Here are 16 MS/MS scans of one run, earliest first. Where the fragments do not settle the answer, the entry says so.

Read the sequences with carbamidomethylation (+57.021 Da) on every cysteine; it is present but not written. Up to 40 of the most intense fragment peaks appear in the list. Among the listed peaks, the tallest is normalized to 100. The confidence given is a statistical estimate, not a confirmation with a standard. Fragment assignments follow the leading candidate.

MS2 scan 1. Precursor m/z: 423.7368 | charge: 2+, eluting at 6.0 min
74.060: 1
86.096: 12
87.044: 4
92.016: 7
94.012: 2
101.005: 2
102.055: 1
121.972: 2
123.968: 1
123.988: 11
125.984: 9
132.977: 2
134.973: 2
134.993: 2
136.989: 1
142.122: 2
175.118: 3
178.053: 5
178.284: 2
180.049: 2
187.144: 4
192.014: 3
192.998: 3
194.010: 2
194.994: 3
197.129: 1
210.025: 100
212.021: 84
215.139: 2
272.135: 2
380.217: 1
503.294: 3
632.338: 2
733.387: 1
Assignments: {"y_1": 175.118, "y_4": 503.294, "y_5": 632.338, "y_6": 733.387, "b_2": 215.139, "y_2-NH3": 272.135, "b_2-H2O": 197.129, "a_2": 187.144, "imm(T)": 74.060, "imm(L/I)": 86.096, "imm(E)": 102.055}
Leading candidate: LTETLNR - medium, 70%; alternatively anything else - very low, 30%

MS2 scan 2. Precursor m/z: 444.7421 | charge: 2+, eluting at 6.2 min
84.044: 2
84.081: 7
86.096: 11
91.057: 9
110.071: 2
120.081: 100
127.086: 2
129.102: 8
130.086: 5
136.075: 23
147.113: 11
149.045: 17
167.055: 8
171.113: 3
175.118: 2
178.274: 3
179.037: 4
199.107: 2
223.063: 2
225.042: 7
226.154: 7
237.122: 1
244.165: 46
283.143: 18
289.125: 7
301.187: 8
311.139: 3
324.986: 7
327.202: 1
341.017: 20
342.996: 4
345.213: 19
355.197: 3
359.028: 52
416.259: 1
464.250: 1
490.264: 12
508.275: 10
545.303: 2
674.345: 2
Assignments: {"y_1": 175.118, "y_3": 416.259, "y_4": 545.303, "y_5": 674.345, "imm(E-H2O)": 84.044, "imm(L/I)": 86.096}
Leading candidate: LTEEIQR - medium, 65%; alternatively anything else - very low, 35%

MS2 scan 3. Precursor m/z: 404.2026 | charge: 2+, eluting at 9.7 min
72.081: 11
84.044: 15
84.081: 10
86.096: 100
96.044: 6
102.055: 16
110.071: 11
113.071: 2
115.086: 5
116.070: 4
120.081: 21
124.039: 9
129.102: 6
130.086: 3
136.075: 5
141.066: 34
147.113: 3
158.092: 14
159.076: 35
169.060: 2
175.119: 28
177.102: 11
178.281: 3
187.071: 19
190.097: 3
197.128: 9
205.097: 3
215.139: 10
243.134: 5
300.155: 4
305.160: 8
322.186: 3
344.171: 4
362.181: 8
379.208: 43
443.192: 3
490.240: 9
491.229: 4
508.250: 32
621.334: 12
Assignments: {"y_1": 175.119, "y_2": 322.186, "y_3": 379.208, "y_4": 508.250, "y_5": 621.334, "b_2": 187.071, "b_3": 300.155, "y_1-NH3": 158.092, "y_2-NH3": 305.160, "y_3-NH3": 362.181, "y_4-H2O": 490.240, "y_4-NH3": 491.229, "b_2-H2O": 169.060, "a_2": 159.076, "internal GF-CO": 177.102, "internal GF": 205.097, "internal EI-CO": 215.139, "internal EI": 243.134, "imm(E-H2O)": 84.044, "imm(L/I)": 86.096, "imm(E)": 102.055, "imm(F)": 120.081}
Leading candidate: GEIEGFR - high, 99%

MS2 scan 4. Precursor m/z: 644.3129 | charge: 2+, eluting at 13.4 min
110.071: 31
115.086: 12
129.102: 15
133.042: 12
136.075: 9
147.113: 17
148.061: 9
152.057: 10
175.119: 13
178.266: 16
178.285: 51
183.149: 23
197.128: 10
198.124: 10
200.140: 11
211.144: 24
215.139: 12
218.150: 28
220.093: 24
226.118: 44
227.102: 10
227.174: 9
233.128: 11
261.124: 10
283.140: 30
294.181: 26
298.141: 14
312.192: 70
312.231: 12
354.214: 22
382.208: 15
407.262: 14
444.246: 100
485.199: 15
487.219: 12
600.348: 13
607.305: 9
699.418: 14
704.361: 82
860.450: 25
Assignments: {"y_1": 147.113, "y_2": 218.150, "y_4": 444.246, "y_5": 607.305, "y_6": 704.361, "y_8": 860.450, "b_5": 485.199, "y_1-H2O": 129.102, "y_2-H2O": 200.140, "internal PQG": 283.140, "internal PEA": 298.141, "internal PQGV": 382.208, "internal PYPE": 487.219, "imm(Y)": 136.075}
Leading candidate: SDPQGVPYPEAK - high, 99%

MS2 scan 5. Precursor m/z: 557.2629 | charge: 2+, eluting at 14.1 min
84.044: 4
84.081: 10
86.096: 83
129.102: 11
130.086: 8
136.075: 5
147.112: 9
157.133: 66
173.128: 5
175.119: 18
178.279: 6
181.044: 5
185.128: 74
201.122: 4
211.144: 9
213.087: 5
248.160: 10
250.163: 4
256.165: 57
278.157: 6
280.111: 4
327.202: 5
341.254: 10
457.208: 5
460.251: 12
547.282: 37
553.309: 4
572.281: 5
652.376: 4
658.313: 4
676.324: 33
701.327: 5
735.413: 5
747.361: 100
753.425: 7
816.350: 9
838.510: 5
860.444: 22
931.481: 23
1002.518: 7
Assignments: {"y_1": 175.119, "y_4": 572.281, "y_5": 701.327, "y_6": 816.350, "y_7^2": 457.208, "b_2": 201.122, "a_2": 173.128, "imm(E-H2O)": 84.044, "imm(L/I)": 86.096, "imm(Y)": 136.075}
Leading candidate: LSPDEYYAR - fairly high, 85%; alternatively anything else - very low, 15%

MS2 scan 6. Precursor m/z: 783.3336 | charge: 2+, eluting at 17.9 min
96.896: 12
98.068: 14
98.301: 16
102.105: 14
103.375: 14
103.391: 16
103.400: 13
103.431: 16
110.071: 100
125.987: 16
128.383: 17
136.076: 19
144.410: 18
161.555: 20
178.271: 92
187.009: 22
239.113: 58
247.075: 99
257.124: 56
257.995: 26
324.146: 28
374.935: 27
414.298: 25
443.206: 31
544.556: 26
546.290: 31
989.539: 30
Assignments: {"y_2": 257.124, "y_3": 443.206, "b_2": 247.075, "y_2-H2O": 239.113, "internal HW": 324.146, "imm(H)": 110.071}
Leading candidate: MDVCETHLHWHT - medium, 70%; alternatively anything else - very low, 30%

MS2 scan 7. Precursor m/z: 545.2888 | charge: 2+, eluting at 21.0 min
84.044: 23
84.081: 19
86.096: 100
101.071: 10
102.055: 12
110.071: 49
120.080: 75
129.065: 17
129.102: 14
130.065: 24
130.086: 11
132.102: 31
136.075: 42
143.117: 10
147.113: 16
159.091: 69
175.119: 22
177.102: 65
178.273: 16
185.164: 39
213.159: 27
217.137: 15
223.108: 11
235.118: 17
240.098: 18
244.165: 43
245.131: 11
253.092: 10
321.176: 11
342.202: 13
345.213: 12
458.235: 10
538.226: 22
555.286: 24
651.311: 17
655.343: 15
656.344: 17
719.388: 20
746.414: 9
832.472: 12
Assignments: {"y_1": 175.119, "y_6": 719.388, "y_7": 832.472, "b_2-H2O": 240.098, "a_1": 102.055, "imm(E-H2O)": 84.044, "imm(L/I)": 86.096, "imm(Q)": 101.071}
Leading candidate: EQLSNMIVR - medium, 65%; alternatively anything else - very low, 35%

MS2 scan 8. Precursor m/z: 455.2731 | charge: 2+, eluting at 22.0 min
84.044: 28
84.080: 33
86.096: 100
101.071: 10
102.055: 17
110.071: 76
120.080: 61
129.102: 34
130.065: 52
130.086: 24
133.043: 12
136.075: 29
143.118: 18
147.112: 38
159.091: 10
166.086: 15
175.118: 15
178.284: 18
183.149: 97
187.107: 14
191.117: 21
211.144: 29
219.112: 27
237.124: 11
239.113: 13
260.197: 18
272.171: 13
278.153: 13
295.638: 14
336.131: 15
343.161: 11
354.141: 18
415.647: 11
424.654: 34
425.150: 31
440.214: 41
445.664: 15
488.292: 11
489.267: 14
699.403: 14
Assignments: {"y_1": 147.112, "y_2": 260.197, "y_4": 489.267, "y_6": 699.403, "b_2": 211.144, "y_1-H2O": 129.102, "y_1-NH3": 130.086, "a_2": 183.149, "internal IND": 343.161, "internal PIND": 440.214, "imm(K-NH3)": 84.080, "imm(L/I)": 86.096}
Leading candidate: PLPINDLK - fairly high, 95%

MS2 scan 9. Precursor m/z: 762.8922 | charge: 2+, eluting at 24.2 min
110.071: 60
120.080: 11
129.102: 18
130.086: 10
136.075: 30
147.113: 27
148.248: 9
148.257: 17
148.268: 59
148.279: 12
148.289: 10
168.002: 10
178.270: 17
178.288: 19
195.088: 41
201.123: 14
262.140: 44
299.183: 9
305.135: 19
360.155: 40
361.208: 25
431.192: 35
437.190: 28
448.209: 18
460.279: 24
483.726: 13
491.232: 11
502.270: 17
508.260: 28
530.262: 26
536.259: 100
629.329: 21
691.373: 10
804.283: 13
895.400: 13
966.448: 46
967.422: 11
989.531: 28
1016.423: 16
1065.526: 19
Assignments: {"y_1": 147.113, "y_2": 262.140, "y_3": 361.208, "y_4": 460.279, "y_9": 989.531, "b_2": 195.088, "b_4": 437.190, "b_5": 536.259, "b_8": 895.400, "b_8^2": 448.209, "b_9": 966.448, "b_9^2": 483.726, "b_10": 1065.526, "y_1-H2O": 129.102, "y_1-NH3": 130.086, "b_3-H2O": 305.135, "a_5": 508.260, "internal PFD": 360.155, "internal PFDA": 431.192, "internal PFDAV": 530.262, "internal PFDAVV": 629.329, "imm(H)": 110.071, "imm(F)": 120.080}
Leading candidate: HGQNVPFDAVVVDK - high, 99%

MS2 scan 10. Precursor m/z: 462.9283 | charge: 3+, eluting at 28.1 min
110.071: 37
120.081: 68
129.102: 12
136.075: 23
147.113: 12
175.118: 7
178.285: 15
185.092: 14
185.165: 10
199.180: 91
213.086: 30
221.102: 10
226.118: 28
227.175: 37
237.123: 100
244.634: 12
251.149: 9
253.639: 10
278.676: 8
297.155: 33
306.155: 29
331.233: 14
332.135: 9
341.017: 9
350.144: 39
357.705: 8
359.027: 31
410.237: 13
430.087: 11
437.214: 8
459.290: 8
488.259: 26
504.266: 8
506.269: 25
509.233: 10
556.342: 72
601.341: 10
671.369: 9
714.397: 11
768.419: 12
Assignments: {"y_1": 147.113, "y_3": 331.233, "y_4": 459.290, "y_5": 556.342, "y_5^2": 278.676, "y_6": 671.369, "y_7": 768.419, "b_3": 306.155, "b_5": 506.269, "b_5^2": 253.639, "y_1-H2O": 129.102, "b_5-H2O": 488.259, "b_5-H2O^2": 244.634, "b_6-H2O": 601.341, "internal PQA": 297.155, "internal PQAL": 410.237, "internal PDPQA": 509.233, "imm(H)": 110.071}
Leading candidate: PAHLSLPDPQALK - high, 99%

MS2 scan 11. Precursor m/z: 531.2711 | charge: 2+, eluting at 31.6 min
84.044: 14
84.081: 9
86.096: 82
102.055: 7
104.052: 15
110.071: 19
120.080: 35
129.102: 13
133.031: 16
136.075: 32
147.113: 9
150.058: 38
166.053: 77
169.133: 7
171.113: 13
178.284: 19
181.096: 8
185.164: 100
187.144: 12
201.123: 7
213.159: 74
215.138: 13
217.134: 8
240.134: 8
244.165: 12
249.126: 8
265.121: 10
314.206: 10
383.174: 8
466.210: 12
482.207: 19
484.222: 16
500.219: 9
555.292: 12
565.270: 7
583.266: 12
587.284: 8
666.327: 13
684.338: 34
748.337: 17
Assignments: {"y_1": 150.058, "y_2": 249.126, "y_7": 748.337, "b_2": 213.159, "b_3": 314.206, "y_6-CH4SO": 587.284, "y_7-CH4SO": 684.338, "a_2": 185.164, "internal LT-CO": 187.144, "internal TV": 201.123, "internal LT": 215.138, "internal PPM(ox)GT": 500.219, "imm(L/I)": 86.096, "imm(M)": 104.052}
Leading candidate: VLTPPM(ox)GTVM - very low, 35%; alternatively VLTPPMGTVM(ox) - very low, 15%; alternatively anything else - low, 50%
Too few site-determining ions to place the modification firmly.

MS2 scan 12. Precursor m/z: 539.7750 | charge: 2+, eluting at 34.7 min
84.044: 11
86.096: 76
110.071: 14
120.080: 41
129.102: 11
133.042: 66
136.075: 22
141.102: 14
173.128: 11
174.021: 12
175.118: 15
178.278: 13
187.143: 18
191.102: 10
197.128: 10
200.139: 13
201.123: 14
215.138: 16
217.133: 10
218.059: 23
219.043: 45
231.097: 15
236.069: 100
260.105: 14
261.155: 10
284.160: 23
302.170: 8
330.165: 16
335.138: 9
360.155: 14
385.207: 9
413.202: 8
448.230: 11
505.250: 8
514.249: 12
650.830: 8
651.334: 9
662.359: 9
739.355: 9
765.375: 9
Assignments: {"y_2": 236.069, "y_3": 335.138, "b_2": 215.138, "b_3": 302.170, "y_2-H2O": 218.059, "b_2-H2O": 197.128, "b_3-H2O": 284.160, "a_2": 187.143, "internal TEV": 330.165, "imm(E-H2O)": 84.044, "imm(L/I)": 86.096, "imm(C(cam))": 133.042}
Leading candidate: ITSLTEVVCG - medium, 70%; alternatively anything else - very low, 30%

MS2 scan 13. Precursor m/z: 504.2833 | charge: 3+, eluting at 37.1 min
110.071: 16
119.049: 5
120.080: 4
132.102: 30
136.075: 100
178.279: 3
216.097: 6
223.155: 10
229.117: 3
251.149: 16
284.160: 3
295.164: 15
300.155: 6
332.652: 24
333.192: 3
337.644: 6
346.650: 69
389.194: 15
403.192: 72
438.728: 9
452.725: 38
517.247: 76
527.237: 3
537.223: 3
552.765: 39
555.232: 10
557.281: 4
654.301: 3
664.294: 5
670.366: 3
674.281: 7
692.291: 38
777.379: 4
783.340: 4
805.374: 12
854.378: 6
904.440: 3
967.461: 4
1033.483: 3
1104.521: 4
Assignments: {"y_2": 333.192, "y_4": 557.281, "y_5": 670.366, "b_2": 216.097, "imm(H)": 110.071}
Leading candidate: TNILSAQLISHWK - low, 50%; alternatively anything else - low, 50%

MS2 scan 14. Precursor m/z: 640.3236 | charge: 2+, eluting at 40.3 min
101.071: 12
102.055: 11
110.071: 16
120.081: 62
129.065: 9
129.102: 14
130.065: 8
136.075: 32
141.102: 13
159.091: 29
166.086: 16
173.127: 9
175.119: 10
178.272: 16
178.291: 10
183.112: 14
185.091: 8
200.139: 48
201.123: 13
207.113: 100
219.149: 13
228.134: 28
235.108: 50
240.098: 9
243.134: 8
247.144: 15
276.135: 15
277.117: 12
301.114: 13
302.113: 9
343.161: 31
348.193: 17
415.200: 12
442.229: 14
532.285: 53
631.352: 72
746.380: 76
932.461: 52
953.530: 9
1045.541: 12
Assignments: {"y_1": 175.119, "y_6": 532.285, "y_7": 631.352, "y_8": 746.380, "y_9": 932.461, "y_10": 1045.541, "b_2": 235.108, "b_3": 348.193, "a_2": 207.113, "internal WD": 302.113, "internal LWD": 415.200, "imm(F)": 120.081, "imm(W)": 159.091}
Leading candidate: SFLWDVGSGVGR - high, 99%

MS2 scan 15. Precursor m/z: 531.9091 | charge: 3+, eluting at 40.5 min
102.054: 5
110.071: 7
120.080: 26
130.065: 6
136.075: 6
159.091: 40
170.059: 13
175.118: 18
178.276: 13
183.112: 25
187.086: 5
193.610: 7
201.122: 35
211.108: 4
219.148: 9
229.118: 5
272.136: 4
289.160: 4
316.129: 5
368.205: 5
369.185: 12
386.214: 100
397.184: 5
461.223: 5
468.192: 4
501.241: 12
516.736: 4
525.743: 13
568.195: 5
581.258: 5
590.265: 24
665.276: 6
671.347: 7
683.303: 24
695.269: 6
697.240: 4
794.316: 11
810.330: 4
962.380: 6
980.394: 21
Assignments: {"y_1": 175.118, "y_2": 289.160, "y_3": 386.214, "y_3^2": 193.610, "y_4": 501.241, "y_6": 671.347, "y_9^2": 525.743, "y_10^2": 590.265, "y_11^2": 683.303, "b_2": 229.118, "b_5": 695.269, "b_8": 980.394, "y_2-NH3": 272.136, "y_3-H2O": 368.205, "y_3-NH3": 369.185, "y_9-H2O^2": 516.736, "y_10-H2O^2": 581.258, "b_2-H2O": 211.108, "b_3-H2O": 397.184, "b_8-H2O": 962.380, "a_1": 102.054, "a_2": 201.122, "internal WE": 316.129, "imm(W)": 159.091}
Leading candidate: EVWEELDGLDPNR with a sodium ion in place of a proton (+21.982 Da) (unlocalised) - fairly high, 90%

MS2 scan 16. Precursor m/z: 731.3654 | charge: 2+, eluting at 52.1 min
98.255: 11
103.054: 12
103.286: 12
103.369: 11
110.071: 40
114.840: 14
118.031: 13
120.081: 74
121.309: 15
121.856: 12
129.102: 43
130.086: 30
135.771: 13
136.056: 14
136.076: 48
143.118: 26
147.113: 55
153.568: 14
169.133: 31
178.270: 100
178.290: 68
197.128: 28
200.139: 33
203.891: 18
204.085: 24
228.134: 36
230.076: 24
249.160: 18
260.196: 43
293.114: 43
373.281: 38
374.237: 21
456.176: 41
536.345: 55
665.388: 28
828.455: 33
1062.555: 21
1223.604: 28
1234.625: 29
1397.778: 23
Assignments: {"y_1": 147.113, "y_2": 260.196, "y_3": 373.281, "y_4": 536.345, "y_5": 665.388, "y_6": 828.455, "y_8": 1062.555, "b_3": 228.134, "y_1-H2O": 129.102, "y_1-NH3": 130.086, "a_3": 200.139, "internal YEY": 456.176, "imm(F)": 120.081, "imm(Y)": 136.076}
Leading candidate: GGLGDSFYEYLLK - fairly high, 95%

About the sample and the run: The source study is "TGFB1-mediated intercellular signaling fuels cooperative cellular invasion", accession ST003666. This one is from Homo sapiens. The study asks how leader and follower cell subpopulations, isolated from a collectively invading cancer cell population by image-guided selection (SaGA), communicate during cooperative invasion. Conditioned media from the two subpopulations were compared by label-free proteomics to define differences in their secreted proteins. Sample conditions: material: conditioned medium; strain: follower subpopulation. Peptides were produced with trypsin as the protease. Precursors were fragmented using HCD; instrument: Thermo Orbitrap Fusion Lumos Tribrid.